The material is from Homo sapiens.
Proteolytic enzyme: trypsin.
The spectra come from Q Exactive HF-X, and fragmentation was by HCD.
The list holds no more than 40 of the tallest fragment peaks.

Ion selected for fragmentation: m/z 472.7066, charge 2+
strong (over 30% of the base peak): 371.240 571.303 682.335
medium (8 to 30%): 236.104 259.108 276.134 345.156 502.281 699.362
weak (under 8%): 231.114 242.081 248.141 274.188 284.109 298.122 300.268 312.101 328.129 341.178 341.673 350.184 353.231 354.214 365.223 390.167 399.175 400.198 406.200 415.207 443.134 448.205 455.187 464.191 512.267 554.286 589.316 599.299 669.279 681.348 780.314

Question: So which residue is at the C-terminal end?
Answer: Arginine, i.e. R.

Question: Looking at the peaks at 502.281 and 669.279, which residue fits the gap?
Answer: The step is 166.998; serine (S) with phosphorylation has residue mass 166.998 and matches it.

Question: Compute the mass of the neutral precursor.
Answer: Subtract 1.00728 from the m/z and multiply the result by 2: 943.399 Da.

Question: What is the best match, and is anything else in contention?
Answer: FQS[Phospho]MPVR (0.99)

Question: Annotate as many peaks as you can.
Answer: y2 274.188 | y3 371.240 | y4 502.281 | y5 669.279 | y6++ 399.175 | b2 276.134 | b3 443.134 | y3-H2O 353.231 | y3-NH3 354.214 | y5-H3PO4 571.303 | y6-H3PO4 699.362 | y6-NH3 780.314 | y6-H3PO4++ 350.184 | y6-H2O++ 390.167 | b2-NH3 259.108 | b3-H3PO4 345.156 | a2 248.141 | parent-NH3++ 464.191

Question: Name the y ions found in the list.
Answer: y2, y3, y4, y5 and y6.